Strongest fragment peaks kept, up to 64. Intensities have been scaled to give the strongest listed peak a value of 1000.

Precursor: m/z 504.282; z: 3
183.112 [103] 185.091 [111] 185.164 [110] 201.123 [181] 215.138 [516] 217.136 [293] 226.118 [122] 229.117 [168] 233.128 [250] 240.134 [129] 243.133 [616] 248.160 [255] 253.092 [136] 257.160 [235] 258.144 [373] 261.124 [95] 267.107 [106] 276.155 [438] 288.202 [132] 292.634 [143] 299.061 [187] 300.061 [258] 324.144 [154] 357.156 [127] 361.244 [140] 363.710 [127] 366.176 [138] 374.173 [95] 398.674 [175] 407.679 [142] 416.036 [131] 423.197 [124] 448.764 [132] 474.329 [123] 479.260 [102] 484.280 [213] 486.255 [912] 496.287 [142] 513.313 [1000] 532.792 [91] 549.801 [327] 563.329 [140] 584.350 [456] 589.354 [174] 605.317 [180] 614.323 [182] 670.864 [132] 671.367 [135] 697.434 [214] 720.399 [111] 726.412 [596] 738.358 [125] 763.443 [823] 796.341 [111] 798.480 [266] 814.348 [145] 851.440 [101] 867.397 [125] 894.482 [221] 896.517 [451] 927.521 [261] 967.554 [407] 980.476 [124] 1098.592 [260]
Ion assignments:
726.412 → y6
896.517 → y8
967.554 → y9
549.801 → y10^2+
1098.592 → y10
248.160 → y2
484.280 → y9^2+
614.323 → y11^2+
605.317 → y11-H2O^2+
589.354 → y5
361.244 → y3
366.176 → internal-IHD
671.367 → y12^2+ 13C
670.864 → y12^2+
448.764 → y8^2+
363.710 → y6^2+
423.197 → internal-GIHD
474.329 → y4
720.399 → y13^2+
479.260 → internal-IHDI
374.173 → internal-LEM
Best candidate: AVLEMAGIHDILTK (confidence 0.99)
Calculated mass: 1509.8225 Da
Cleavages seen: 11 of 13
From protein: Small ribosomal subunit protein uS5 (rpsE, Q8KAI8)
Residues: 118-131
Observed mass: 1509.824 Da
Order taken from the database: G7-I8, T13-K14

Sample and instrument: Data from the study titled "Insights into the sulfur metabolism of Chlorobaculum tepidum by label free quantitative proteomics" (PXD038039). The sample comes from Chlorobaculum tepidum TLS. Experimental condition: material: whole cell lysate; time: 20 hours post incubation. Enzymatic digestion was performed using trypsin. Fragmented using HCD.